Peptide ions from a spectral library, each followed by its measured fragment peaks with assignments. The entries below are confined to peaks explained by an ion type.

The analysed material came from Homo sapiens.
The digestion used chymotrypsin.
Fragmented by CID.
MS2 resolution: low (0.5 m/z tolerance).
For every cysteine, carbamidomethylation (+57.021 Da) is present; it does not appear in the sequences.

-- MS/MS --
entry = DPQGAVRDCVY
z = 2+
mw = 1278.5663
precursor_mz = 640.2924
Mass,intensity,Ion
281.16,223,y2
313.06,106,a3
341.22,95,b3
380.20,164,b4-18
398.11,100,b4
469.24,103,b5
500.43,380,b9(2+)
549.73,926,b10(2+)
631.67,999,prec-18(2+)
712.31,388,y5
713.42,166,y5 isotope
724.47,141,b7
811.41,389,y6
812.36,224,y6 isotope
882.47,111,y7
939.46,220,y8
1067.58,116,y9
Certainty: secure

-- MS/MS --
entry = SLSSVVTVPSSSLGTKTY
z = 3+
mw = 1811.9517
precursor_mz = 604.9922
Mass,intensity,Ion
173.11,32,a2
182.05,205,y1
201.15,96,b2
283.11,171,y2
456.24,106,b5-18
474.20,170,b5
475.38,49,b5 isotope
512.21,62,y4
521.10,393,y10(2+)
551.30,59,y5-18
555.34,64,b6-18
569.32,501,y5
573.23,122,b6
614.03,89,b13-18(2+)
656.31,44,b7-18
661.55,110,y13-18(2+)
670.64,183,y13(2+)
674.41,52,b7
682.33,36,y6
755.45,156,b8-18
756.53,96,b8-18 isotope
773.47,280,b8
774.48,80,b8 isotope
798.14,217,y16-18(2+)
807.17,333,y16(2+)
816.68,999,b17(2+)
1040.52,79,y10
1041.55,65,y10 isotope
Certainty: secure

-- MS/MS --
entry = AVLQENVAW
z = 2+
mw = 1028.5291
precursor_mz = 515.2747
Mass,intensity,Ion
188.07,228,y1-17
205.12,431,y1
276.13,172,y2
284.21,38,b3
375.19,25,y3
384.27,33,a4
412.30,76,b4
489.27,109,y4
490.20,14,y4 isotope
506.52,208,prec-18(2+)
541.29,107,b5
542.35,21,b5 isotope
618.29,103,y5
655.30,92,b6
656.20,11,b6 isotope
737.40,34,b7-17
746.37,30,y6
747.35,10,y6 isotope
754.42,231,b7
755.45,64,b7 isotope
808.49,110,b8-17
809.45,60,b8-17 isotope
825.43,999,b8
826.46,250,b8 isotope
Certainty: secure

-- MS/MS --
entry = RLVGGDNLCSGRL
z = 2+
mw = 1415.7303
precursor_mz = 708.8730
Mass,intensity,Ion
483.43,85,b5
581.31,100,b6-17
598.36,902,b6
599.25,160,b6 isotope
643.53,430,b12(2+)
688.38,83,y6-17
700.28,751,prec-18(2+)
712.44,93,b7
819.43,999,y7
820.36,291,y7 isotope
825.66,200,b8
826.52,129,b8 isotope
985.55,166,b9
1147.61,121,y11
1260.72,135,y12
Certainty: secure